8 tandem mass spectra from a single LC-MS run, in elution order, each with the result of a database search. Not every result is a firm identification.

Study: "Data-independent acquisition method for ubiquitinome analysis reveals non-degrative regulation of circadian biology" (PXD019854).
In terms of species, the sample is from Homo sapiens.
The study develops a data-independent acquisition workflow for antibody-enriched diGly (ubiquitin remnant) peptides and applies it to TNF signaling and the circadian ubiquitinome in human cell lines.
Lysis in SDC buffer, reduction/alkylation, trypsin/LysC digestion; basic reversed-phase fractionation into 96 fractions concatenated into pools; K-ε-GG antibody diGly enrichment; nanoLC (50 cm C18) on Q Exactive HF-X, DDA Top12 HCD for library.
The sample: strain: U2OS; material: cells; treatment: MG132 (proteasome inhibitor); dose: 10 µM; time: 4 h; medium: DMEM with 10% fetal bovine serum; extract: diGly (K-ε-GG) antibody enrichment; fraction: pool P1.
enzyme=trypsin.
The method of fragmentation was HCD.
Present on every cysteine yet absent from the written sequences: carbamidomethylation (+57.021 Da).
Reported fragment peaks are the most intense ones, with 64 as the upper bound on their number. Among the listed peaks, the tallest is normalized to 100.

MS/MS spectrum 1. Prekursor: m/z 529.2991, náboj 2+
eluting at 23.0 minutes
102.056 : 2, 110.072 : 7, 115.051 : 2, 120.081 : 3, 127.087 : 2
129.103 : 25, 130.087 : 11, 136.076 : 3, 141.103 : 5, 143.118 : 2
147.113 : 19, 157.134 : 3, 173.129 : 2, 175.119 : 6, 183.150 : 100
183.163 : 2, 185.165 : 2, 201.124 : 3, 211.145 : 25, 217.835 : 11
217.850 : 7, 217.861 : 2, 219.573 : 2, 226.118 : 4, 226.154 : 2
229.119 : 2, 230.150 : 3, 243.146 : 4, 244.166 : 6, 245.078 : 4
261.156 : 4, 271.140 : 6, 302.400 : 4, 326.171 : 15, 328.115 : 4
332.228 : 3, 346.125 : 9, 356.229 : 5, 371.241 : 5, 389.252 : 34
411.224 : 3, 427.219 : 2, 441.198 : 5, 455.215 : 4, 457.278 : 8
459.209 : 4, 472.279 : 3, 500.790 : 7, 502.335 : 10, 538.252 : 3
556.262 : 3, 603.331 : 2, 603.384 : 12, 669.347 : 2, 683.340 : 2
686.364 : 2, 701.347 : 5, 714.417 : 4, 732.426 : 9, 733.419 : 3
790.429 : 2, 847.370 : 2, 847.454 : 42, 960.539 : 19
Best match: PLDETLK(+114.04)K (prob. 0.99)
PTMs: a diglycine remnant of ubiquitin on K7
Elemental formula: C46H80N12O16
Theoretical neutral mass: 1056.5815 Da
Cleavages seen: 7 of 7
Annotation: 183.150 a2; 847.454 y6; 389.252 y2; 129.103 y1-H2O; 211.145 b2; 147.113 y1; 960.539 y7; 326.171 b3; 603.384 y4; 130.087 y1-NH3; 502.335 y3; 346.125 internal DET; 732.426 y5; 457.278 internal TLK(+114.04); 371.241 y2-H2O; 356.229 internal LK(+114.04); 714.417 y5-H2O; 459.209 internal LDET; 455.215 b4; 328.115 internal DET-H2O; 245.078 internal DE; 538.252 b5-H2O; 556.262 b5; 201.124 internal LD-CO; 229.119 internal LD; 102.056 E immonium; 669.347 b6; 427.219 a4

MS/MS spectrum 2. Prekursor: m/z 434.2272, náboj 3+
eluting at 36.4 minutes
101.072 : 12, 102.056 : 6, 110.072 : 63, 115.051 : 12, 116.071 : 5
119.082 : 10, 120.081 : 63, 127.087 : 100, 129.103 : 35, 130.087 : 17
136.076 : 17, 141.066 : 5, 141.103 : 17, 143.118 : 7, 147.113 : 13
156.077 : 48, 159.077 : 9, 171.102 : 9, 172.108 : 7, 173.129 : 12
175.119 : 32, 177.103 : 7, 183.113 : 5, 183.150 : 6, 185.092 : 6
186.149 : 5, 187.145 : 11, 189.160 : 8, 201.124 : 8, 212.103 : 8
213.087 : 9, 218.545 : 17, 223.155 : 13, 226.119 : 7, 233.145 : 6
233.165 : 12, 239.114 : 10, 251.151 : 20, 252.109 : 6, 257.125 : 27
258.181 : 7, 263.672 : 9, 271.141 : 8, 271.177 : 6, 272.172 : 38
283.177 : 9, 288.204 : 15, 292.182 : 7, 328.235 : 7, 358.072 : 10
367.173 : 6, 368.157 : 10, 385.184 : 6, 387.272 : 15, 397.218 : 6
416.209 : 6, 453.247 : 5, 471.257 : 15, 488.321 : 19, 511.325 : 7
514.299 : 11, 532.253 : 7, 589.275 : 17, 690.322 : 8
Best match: no confident match

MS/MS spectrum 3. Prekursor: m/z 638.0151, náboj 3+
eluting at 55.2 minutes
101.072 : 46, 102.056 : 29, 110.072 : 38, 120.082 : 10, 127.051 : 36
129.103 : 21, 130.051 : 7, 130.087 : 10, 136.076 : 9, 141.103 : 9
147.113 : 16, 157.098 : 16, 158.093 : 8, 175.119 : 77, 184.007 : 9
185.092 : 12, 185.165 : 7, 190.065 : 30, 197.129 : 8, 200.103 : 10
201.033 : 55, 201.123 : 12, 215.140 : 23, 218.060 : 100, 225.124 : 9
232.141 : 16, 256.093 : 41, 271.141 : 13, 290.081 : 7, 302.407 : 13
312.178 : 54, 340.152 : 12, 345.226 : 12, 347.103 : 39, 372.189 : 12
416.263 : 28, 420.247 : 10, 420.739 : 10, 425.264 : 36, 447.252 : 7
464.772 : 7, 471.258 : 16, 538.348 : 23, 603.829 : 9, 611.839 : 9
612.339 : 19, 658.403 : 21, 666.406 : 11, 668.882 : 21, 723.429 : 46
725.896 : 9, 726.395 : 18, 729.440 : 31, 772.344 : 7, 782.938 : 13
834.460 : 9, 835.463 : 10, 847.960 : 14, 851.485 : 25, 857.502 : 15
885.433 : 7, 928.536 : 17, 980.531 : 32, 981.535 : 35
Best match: SPTDK(+114.04)ELVAQAK(+114.04)ALGR (prob. 0.90)
PTMs: a diglycine remnant of ubiquitin on K5 and a diglycine remnant of ubiquitin on K12
Elemental formula: C80H138N26O28
Theoretical neutral mass: 1911.0174 Da
Cleavages seen: 11 of 15
Annotation: 175.119 y1; 101.072 Q immonium; 729.440 y6; 102.056 E immonium; 416.263 y4; 658.403 y5; 928.536 y8; 157.098 a2; 232.141 y2; 857.502 y7; 271.141 internal AQA; 345.226 y3; 185.092 b2; 420.739 y7-NH3++; 158.093 y1-NH3; 464.772 y8++; 885.433 b7; 772.344 b6

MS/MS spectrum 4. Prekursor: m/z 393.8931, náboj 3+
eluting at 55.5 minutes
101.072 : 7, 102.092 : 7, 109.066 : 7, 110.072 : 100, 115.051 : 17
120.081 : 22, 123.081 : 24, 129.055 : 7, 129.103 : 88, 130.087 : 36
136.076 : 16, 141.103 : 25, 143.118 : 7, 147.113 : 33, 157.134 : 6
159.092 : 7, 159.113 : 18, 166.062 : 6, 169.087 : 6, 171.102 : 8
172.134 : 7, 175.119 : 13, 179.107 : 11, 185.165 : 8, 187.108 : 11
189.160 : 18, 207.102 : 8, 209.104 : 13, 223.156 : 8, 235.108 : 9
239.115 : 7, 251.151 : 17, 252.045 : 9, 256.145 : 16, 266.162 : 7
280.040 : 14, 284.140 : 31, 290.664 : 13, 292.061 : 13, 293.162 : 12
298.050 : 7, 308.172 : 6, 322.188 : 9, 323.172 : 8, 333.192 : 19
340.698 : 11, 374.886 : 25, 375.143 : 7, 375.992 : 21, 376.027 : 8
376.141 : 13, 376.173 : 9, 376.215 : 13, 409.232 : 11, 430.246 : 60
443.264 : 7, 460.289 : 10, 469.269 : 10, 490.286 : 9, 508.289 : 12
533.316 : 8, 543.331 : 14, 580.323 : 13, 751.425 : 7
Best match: K(+114.04)SVAHLPWK (prob. 0.99)
PTMs: a diglycine remnant of ubiquitin on K1
Elemental formula: C55H86N16O13
Theoretical neutral mass: 1178.6560 Da
Cleavages seen: 7 of 8
Peptide ends: one end was not made by the enzyme
Annotation: 110.072 H immonium; 129.103 y1-H2O; 430.246 y3; 130.087 y1-NH3; 147.113 y1; 333.192 y2; 543.331 y4; 376.215 y6++; 340.698 y5++; 469.269 y8++; 322.188 internal AHL; 751.425 y6; 159.092 W immonium; 308.172 internal VAH

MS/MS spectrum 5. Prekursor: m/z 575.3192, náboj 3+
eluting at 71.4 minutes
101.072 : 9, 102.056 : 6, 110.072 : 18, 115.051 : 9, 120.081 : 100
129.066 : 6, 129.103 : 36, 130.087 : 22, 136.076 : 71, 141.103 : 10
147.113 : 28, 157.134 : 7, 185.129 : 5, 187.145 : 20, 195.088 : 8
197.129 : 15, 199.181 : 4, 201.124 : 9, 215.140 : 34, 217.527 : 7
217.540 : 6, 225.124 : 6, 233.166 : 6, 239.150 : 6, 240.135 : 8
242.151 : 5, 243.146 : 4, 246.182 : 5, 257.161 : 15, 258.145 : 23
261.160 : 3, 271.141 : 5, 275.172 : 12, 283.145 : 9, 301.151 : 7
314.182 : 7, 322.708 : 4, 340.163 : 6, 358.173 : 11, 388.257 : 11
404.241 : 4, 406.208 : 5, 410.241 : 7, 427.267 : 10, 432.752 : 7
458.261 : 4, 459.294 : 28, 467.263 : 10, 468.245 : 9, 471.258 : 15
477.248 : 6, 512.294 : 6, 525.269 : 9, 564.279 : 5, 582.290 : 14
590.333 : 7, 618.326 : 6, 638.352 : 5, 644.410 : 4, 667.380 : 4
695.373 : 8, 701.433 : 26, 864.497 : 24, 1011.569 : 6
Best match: EIK(+114.04)DIFYK(+114.04)AIQK (prob. 0.90)
PTMs: a diglycine remnant of ubiquitin on K3 and a diglycine remnant of ubiquitin on K8
Elemental formula: C79H126N20O23
Theoretical neutral mass: 1722.9305 Da
Cleavages seen: 7 of 11
Annotation: 120.081 F immonium; 136.076 Y immonium; 129.103 y1-H2O; 215.140 a2; 147.113 y1; 459.294 y4; 701.433 y5; 864.497 y6; 258.145 y2-NH3; 130.087 y1-NH3; 257.161 y2-H2O; 471.258 internal IK(+114.04)D; 582.290 b4-H2O; 275.172 y2; 388.257 y3; 358.173 internal K(+114.04)D; 427.267 internal K(+114.04)AI; 467.263 b3-H2O; 468.245 b3-NH3; 101.072 Q immonium; 695.373 b5-H2O; 432.752 y6++; 590.333 internal YK(+114.04)AI; 157.134 internal AI-CO; 314.182 internal K(+114.04)A; 1011.569 y7; 225.124 b2-H2O; 477.248 internal YK(+114.04)A; 618.326 internal K(+114.04)DIF; 233.166 internal IF-CO; 102.056 a1; 242.151 internal IQ; 185.129 internal AI; 406.208 internal YK(+114.04); 261.160 internal IF

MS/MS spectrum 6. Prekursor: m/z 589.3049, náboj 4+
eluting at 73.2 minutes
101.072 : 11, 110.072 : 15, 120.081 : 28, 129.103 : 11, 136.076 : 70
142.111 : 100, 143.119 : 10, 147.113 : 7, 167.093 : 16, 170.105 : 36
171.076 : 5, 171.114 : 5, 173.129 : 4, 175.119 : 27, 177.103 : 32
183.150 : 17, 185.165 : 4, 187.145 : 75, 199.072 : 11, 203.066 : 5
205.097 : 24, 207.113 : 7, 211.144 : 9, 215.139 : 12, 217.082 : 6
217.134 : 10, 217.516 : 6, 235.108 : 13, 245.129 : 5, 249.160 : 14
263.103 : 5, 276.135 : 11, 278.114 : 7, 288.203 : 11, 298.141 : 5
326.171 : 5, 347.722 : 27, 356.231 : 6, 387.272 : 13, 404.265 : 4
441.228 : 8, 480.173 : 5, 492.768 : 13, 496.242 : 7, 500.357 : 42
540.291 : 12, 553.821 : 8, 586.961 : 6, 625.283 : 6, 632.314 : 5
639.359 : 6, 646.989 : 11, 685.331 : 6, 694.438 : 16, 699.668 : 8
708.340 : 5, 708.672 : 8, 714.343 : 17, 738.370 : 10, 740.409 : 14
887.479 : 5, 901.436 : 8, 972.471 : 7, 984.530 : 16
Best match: ESVPLDDQEK(+114.04)LPFTVVHER as its M+2 isotope (prob. 0.90)
PTMs: a diglycine remnant of ubiquitin on K10
Elemental formula: C103H162N28O35
Theoretical neutral mass: 2351.1757 Da
Cleavages seen: 8 of 18
Annotation: 120.081 F immonium; 175.119 y1; 984.530 y8; 110.072 H immonium; 740.409 y6; 492.768 y8++; 540.291 y4; 101.072 Q immonium; 199.072 b2-H2O; 441.228 y3; 639.359 y5; 217.082 b2; 887.479 y7; 298.141 b3-H2O

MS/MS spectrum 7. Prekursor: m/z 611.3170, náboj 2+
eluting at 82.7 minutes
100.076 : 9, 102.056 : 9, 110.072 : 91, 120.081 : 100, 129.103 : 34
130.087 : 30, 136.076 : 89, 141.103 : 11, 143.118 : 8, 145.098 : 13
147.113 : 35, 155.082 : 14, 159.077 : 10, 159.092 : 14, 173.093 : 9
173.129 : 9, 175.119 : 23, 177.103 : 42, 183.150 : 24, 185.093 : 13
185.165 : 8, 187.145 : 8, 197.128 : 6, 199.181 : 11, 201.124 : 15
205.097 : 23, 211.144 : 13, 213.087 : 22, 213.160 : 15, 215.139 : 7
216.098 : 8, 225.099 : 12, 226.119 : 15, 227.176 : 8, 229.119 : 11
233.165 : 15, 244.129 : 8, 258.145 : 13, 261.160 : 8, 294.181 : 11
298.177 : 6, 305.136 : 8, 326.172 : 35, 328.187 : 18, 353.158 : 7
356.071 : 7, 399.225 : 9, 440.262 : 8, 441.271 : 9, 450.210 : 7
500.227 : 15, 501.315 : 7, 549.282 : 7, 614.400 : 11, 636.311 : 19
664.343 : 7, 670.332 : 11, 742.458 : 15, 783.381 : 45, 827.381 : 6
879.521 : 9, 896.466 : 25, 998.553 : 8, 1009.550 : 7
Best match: DPIIFSVGW(+31.99)R (prob. 0.90)
PTMs: dioxidation on W9
Elemental formula: C57H84N14O16
Theoretical neutral mass: 1220.6190 Da
Cleavages seen: 7 of 9
Annotation: 120.081 F immonium; 783.381 y6; 326.172 b3; 896.466 y7; 175.119 y1; 213.087 b2; 636.311 y5; 226.119 internal SVG-H2O; 159.092 W immonium; 185.093 a2; 244.129 internal SVG; 450.210 y3; 1009.550 y8; 549.282 y4; 298.177 a3

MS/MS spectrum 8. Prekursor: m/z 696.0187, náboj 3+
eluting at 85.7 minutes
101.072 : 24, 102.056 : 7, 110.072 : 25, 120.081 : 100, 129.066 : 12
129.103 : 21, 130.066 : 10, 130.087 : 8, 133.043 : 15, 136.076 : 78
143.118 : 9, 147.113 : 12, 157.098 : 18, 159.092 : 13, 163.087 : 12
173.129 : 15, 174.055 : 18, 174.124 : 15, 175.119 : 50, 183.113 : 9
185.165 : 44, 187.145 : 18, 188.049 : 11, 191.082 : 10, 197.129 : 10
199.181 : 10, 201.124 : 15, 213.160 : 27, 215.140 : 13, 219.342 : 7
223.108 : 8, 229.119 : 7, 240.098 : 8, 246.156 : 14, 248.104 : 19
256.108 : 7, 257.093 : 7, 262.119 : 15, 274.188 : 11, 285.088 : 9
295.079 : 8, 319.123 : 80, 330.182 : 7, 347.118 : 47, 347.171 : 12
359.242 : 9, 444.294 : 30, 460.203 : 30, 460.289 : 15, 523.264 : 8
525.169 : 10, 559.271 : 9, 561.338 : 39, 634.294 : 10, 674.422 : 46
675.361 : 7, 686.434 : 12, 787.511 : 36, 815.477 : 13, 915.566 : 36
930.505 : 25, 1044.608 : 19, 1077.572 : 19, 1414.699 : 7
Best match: CWIVISSYFDEK(+114.04)GLVR (prob. 0.99)
PTMs: a diglycine remnant of ubiquitin on K12
Elemental formula: C95H144N24O27S
Theoretical neutral mass: 2085.0353 Da
Cleavages seen: 11 of 15
Peptide ends: one end was not made by the enzyme
Annotation: 120.081 F immonium; 319.123 a2; 136.076 Y immonium; 175.119 y1; 347.118 b2; 185.165 internal IV-CO; 460.203 b3; 444.294 y4; 213.160 internal IV; 930.505 y7; 1077.572 y8; 201.124 internal IS; 133.043 a1; 173.129 internal IS-CO; 159.092 W immonium; 815.477 y6; 686.434 y5; 274.188 y2; 183.113 internal IS-H2O; 559.271 b4; 1414.699 y11; 102.056 E immonium